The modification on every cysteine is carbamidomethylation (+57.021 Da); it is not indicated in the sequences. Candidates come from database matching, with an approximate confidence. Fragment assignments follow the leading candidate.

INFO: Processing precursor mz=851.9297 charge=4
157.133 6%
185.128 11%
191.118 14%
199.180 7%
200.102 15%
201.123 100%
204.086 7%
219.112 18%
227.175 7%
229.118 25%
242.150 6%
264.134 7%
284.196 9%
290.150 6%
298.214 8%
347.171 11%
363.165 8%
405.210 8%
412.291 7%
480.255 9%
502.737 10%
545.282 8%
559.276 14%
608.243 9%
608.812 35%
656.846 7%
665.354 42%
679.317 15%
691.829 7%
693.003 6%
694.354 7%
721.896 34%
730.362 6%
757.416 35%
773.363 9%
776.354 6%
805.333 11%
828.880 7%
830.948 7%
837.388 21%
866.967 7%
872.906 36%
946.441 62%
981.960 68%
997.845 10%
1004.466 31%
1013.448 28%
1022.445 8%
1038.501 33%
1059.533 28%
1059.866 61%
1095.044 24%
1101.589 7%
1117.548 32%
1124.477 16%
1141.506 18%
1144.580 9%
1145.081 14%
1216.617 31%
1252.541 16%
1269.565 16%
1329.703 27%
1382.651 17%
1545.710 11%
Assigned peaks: 157.13 is int(AL-CO), 185.13 is int(AL), 191.12 is int(AF-CO), 199.18 is int(LI-CO), 200.10 is int(AQ), 201.12 is a2, 219.11 is int(AF), 227.18 is int(LI), 229.12 is b2, 242.15 is int(LQ), 284.20 is int(ALV), 290.15 is int(AFA), 298.21 is int(LIA), 347.17 is int(FAQ), 363.17 is int(AQY), 405.21 is int(QYL), 412.29 is int(KALV), 480.26 is y4, 502.74 is b9(2+), 559.28 is b10(2+), 608.24 is int(PFED(-18.01)H), 608.81 is b11(2+), 656.85 is b12-NH3(2+), 665.35 is b12(2+), 691.83 is y11(2+), 721.90 is b13(2+), 730.36 is y18(3+), 757.42 is b14(2+), 773.36 is y12(2+), 805.33 is b7, 828.88 is y13-NH3(2+), 830.95 is b15(2+), 837.39 is y13(2+), 872.91 is y14(2+), 946.44 is y15(2+), 981.96 is y16(2+), 1004.47 is b9, 1013.45 is y8, 1038.50 is y17(2+), 1059.53 is y27(3+), 1059.87 is y27(3+) 13C, 1095.04 is y18(2+), 1117.55 is b10, 1124.48 is y9-NH3, 1141.51 is y9, 1144.58 is y19(2+), 1145.08 is y19(2+) 13C, 1216.62 is b11, 1252.54 is y10-NH3, 1269.57 is y10, 1329.70 is b12, 1382.65 is y11, 1545.71 is y12
Peptide call: DLGEENFKALVLIAFAQYLQQCPFED(-18.01)HVK, good, 85%
Modifications: dehydration on D26; Calculated monoisotopic mass: 3403.6911 Da; Precursor mass error: -0.4 ppm; Intensity explained: 93%; Cleavages seen: 16 of 28; Precursor neutral mass: 3403.690 Da; Stretches of unproven order: D1-L2, G3-F7, K8-A9, C22-E25, D26-K29

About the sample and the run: Recorded for this sample: material: plasma. Enzyme used for proteolysis: trypsin. Fragmentation technique: HCD.